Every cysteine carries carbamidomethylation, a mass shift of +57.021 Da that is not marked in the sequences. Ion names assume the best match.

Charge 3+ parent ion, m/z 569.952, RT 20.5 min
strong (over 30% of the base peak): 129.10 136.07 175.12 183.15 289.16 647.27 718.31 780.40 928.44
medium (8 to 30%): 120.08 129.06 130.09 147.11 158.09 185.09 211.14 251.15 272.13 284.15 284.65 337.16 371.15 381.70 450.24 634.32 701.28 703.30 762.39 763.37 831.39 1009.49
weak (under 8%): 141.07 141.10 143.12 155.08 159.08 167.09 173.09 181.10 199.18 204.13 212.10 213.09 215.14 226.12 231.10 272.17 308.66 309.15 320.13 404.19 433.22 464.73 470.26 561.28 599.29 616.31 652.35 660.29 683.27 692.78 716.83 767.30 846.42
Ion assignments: 158.09 = y1-NH3 | 175.12 = y1 | 183.15 = int. PL-CO | 211.14 = int. PL | 215.14 = int. LT | 226.12 = int. QP | 251.15 = int. HL | 272.13 = y2-NH3 | 289.16 = y2 | 320.13 = b3-NH3 | 337.16 = b3 | 381.70 = b7-H2O(2+) | 404.19 = y3 | 433.22 = b4-NH3 | 450.24 = b4 | 464.73 = y8(2+) | 634.32 = b6-H2O | 647.27 = y5 | 701.28 = y6-NH3 | 718.31 = y6 | 762.39 = b7-H2O | 763.37 = b7-NH3 | 780.40 = b7 | 831.39 = y7 | 928.44 = y8
Likeliest peptide: QAHLTTQPLANEDNR, firm, 99%
PTMs: none; Molecular formula: C70H114N24O26; Monoisotopic mass: 1706.8336 Da; Explained intensity: 58%; Backbone bonds with an ion: 9 of 14; Source protein: Uncharacterized protein (PTTT1_LOCUS37447, A0A8J9X7G9); Residues: 36-50; Organism: Phaeodactylum tricornutum; Order not fixed by the main ion series: Q1-H3, T5-Q7, N11-E12

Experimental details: organism=Phaeodactylum tricornutum. The protease used was trypsin. The data come from Q Exactive Plus.